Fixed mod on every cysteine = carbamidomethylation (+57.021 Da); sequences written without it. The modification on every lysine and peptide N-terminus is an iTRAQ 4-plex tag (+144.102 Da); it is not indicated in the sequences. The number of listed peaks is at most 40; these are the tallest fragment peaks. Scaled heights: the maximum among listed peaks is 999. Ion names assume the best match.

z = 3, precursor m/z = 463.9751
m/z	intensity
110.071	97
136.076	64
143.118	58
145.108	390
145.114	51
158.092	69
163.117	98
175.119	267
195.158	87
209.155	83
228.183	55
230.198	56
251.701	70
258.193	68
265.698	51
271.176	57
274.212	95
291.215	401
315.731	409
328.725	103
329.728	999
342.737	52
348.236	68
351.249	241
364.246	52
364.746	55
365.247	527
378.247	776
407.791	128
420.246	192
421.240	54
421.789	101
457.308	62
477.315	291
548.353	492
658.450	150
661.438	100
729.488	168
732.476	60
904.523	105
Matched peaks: {"intact tag": 145.108, "b1^2": 209.155, "b2^2": 265.698, "y1": 291.215, "b3^2": 329.728, "b4^2": 365.247, "y2": 378.247, "b5^2": 421.789, "b6^2": 457.308, "y3": 477.315, "y4": 548.353, "b3": 658.450, "y5": 661.438, "b4": 729.488, "y6": 732.476}
Leading candidate: KLQAIAVSK, probability 99%
Modified residues: only the fixed ones
Calculated monoisotopic mass: 1388.9081 Da
Precursor mass error: -3.3 ppm
Matched intensity: 64%
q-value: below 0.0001
Protein: PGAP2-interacting protein (Cwh43, Q91YL7)
Protein positions: 559-567
Taxon: Mus musculus
Neutral mass: 1388.903 Da
Order not shown by the fragments: none

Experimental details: In terms of species, the sample is from Mus musculus. Sample conditions: material: sperm; itraq mix: Cmtm4 knockout and wild type. Enzymatic digestion was performed using trypsin. The mass spectrometer used for acquisition was Q Exactive.